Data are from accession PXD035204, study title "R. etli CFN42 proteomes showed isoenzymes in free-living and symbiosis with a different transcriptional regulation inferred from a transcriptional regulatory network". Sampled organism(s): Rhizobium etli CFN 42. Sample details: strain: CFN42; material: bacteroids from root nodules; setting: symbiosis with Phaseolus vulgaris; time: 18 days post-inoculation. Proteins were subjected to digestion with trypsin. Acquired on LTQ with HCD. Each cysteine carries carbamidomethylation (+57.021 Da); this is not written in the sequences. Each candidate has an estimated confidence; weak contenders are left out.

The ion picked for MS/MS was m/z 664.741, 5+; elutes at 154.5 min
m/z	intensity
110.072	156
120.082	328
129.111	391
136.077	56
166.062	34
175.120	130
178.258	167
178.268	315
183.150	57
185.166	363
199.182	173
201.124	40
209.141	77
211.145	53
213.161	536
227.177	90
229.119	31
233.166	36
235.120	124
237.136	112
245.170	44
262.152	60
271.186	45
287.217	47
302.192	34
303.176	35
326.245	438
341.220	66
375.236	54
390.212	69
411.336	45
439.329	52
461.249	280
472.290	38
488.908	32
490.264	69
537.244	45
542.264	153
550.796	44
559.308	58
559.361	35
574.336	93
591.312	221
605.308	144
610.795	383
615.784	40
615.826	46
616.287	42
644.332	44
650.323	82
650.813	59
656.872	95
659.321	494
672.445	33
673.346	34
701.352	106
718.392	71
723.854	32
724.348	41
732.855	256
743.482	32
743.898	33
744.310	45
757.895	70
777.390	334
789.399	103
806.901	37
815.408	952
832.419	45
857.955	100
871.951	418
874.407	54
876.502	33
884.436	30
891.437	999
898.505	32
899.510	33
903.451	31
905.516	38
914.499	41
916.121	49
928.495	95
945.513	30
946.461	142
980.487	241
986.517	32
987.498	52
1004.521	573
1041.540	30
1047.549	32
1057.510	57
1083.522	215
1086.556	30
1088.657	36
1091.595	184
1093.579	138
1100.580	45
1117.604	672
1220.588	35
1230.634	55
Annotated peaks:
| m/z | ion |
|---|---|
| 175.120 | y1 |
| 262.152 | y2 |
| 390.212 | y3 |
| 461.249 | y4 |
| 574.336 | y5 |
| 946.461 | y8 |
| 1083.522 | y9 |
| 542.264 | y9^2 |
| 1220.588 | y10 |
| 610.795 | y10^2 |
| 659.321 | y11^2 |
| 732.855 | y12^2 |
| 488.908 | y12^3 |
| 789.399 | y13^2 |
| 903.451 | y15^2 |
| 605.308 | b5 |
| 718.392 | b6 |
| 980.487 | b8 |
| 1093.579 | b9 |
| 1230.634 | b10 |
| 615.826 | b10^2 |
| 644.332 | b11^2 |
| 701.352 | b13^2 |
| 757.895 | b14^2 |
| 815.408 | b15^2 |
| 871.951 | b16^2 |
| 928.495 | b17^2 |
| 916.121 | b24^3 |
| 650.813 | y11-17^2 |
| 723.854 | y12-18^2 |
| 724.348 | y12-17^2 |
| 806.901 | b15-17^2 |
| 1041.540 | b19-18^2 |
| 199.182 | int. LI-28 |
| 201.124 | int. DI-28 |
| 227.177 | int. LI |
| 229.119 | int. DI |
| 235.120 | int. PH |
| 744.310 | int. PHHENE |
| 110.072 | Imm-H |
| 120.082 | Imm-F |
| 136.077 | Imm-Y |
Leading candidate: RYLGDIFDIHGGGLDLIFPHHENEIAQSR
Confidence: near certain
PTMs: none | Intensity explained: 45% | Cleavages seen: 20 of 28 | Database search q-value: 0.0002 | Protein match: Cysteine--tRNA ligase (cysS, Q2KAA8) | Position in protein: 227-255
Likely also present: LVLINWTDVTR (2+, m/z 665.38): b2 213.161, b3 326.245, y3 375.236, b4 439.329, y4 490.264, y5 591.312, y6 777.390, y7 891.437, y8 1004.521, y9 1117.604